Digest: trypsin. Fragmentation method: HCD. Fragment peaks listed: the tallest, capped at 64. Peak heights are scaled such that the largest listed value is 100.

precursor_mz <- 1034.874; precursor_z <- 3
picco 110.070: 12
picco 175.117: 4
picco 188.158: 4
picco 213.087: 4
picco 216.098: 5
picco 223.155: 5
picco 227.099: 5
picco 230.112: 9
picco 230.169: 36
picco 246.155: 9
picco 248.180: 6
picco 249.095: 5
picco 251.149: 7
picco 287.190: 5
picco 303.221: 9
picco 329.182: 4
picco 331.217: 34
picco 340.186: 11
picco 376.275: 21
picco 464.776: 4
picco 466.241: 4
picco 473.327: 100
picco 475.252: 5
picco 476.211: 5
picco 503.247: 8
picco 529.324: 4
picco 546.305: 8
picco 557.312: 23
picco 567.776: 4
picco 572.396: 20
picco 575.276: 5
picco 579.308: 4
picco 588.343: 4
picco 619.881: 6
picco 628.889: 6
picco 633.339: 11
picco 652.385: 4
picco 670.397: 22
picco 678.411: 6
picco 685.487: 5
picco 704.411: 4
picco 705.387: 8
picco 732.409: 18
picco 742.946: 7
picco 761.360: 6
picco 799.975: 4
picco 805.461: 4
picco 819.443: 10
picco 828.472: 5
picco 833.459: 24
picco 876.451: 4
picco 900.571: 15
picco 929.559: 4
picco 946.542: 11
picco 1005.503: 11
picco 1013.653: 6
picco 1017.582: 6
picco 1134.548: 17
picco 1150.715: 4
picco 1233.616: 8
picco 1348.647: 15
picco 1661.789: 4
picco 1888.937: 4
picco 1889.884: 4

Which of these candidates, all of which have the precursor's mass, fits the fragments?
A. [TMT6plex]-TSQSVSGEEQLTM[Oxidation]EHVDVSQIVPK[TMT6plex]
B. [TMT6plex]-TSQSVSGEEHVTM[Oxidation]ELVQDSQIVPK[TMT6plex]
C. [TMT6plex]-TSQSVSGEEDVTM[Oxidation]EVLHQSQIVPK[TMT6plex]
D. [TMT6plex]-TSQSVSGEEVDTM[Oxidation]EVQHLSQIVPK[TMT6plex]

Best fit: D
Matched ions (b and y): 14 for A, 14 for B, 14 for C and 17 for D.

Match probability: 99%
Labelled peaks:
110.070 → imm H
216.098 → SQ internal
223.155 → HL-CO internal
230.169 → whole tag
251.149 → HL internal
303.221 → a1
329.182 → LSQ internal
331.217 → b1
376.275 → y1
466.241 → QHLS internal
473.327 → y2
546.305 → b3
572.396 → y3
633.339 → b4
685.487 → y4
704.411 → a5
732.409 → b5
819.443 → b6
876.451 → b7
900.571 → y6
1005.503 → b8
1013.653 → y7
1134.548 → b9
1150.715 → y8
1233.616 → b10
1348.647 → b11